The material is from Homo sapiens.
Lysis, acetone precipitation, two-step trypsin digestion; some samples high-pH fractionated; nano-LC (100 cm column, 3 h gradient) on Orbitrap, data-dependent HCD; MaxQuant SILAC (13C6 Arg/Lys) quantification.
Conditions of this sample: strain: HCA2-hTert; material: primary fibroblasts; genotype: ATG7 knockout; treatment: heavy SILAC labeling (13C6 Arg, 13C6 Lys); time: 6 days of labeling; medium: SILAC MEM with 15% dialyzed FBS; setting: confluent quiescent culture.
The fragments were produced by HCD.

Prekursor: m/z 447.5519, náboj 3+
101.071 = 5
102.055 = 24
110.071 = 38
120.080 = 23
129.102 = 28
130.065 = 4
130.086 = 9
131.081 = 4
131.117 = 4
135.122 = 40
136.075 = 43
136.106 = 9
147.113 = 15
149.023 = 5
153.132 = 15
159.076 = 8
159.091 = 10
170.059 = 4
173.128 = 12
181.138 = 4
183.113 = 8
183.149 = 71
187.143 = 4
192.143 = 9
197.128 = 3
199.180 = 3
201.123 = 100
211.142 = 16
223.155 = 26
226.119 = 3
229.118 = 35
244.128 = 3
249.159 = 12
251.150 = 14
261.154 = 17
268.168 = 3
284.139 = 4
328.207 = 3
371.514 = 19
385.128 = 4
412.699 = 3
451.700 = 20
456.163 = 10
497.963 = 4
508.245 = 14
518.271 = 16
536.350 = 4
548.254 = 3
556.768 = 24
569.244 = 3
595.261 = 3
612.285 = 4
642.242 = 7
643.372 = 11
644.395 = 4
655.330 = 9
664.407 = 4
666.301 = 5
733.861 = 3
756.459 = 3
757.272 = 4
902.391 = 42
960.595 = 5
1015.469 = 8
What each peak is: y1 +K = 147.113; y2 +N = 261.154; y2^2 = 131.081; y4 +AW = 518.271; y5 +H = 655.330; y7 +SC[Carbamidomethyl] = 902.391; y7^2 = 451.700; y8 +I = 1015.469; y8^2 = 508.245; y9^2 +P = 556.768; y9^3 = 371.514; b2 +VE = 229.118; y1-18 = 129.102; y1-17 = 130.086; y2-17 = 244.128; y9-17^2 = 548.254; y10-18^2 = 612.285; a2 = 201.123; int PI-28 = 183.149; int PI = 211.142; int SC[Carbamidomethyl]H = 385.128; int SC[Carbamidomethyl]HA = 456.163; int PISC[Carbamidomethyl]H = 595.261; int PISC[Carbamidomethyl]HA = 666.301; imm. E = 102.055; imm. H = 110.071; imm. W = 159.091
Peptide candidates:
1) VEPISC[Carbamidomethyl]HAWNK (almost certain, 99%)
PTMs: carbamidomethylation on C6
Calculated monoisotopic mass: 1339.6343 Da
Precursor mass error: -0.3 ppm
Intensity explained: 63%
Cleavages seen: 7 of 10
From protein: Actin-related protein 2/3 complex subunit 1B (ARPC1B, O15143)
Residues whose order the peaks leave open: V1-E2, S5-C6, A8-W9